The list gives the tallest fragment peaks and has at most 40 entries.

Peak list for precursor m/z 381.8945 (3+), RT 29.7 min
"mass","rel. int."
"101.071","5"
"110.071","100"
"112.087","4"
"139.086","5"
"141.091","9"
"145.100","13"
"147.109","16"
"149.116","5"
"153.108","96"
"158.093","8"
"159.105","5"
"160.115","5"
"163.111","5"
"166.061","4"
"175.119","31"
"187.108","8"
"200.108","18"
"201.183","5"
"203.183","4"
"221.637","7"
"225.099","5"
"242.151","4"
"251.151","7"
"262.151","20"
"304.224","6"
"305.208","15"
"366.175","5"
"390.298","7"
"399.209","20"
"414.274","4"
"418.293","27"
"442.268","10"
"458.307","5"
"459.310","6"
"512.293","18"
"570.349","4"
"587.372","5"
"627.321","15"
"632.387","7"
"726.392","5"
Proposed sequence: [iTRAQ8plex]-IVDLHSR, probability 99%
Monoisotopic mass: 1142.6715 Da | Mass error: -8.5 ppm | Explained intensity: 54% | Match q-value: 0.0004 | Order taken from the database: none
Assignments: 110.071 is imm(H); 175.119 is y1; 418.293 is b1; 262.151 is y2; 399.209 is y3; 512.293 is y4; 200.108 is y3^2; 627.321 is y5; 158.093 is y1-17; 632.387 is b3; 251.151 is int. LH; 390.298 is a1; 726.392 is y6; 366.175 is int. DLH; 225.099 is int. HS; 112.087 is imm(R-17)

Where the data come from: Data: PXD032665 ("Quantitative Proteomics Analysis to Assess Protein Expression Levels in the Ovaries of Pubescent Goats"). Species sampled: Capra hircus. Sample conditions: strain: Anhui white goat; material: ovary; itraq mix: prepubertal and pubertal ovaries. Proteins were cut into peptides with trypsin. Spectra were acquired on Q Exactive HF.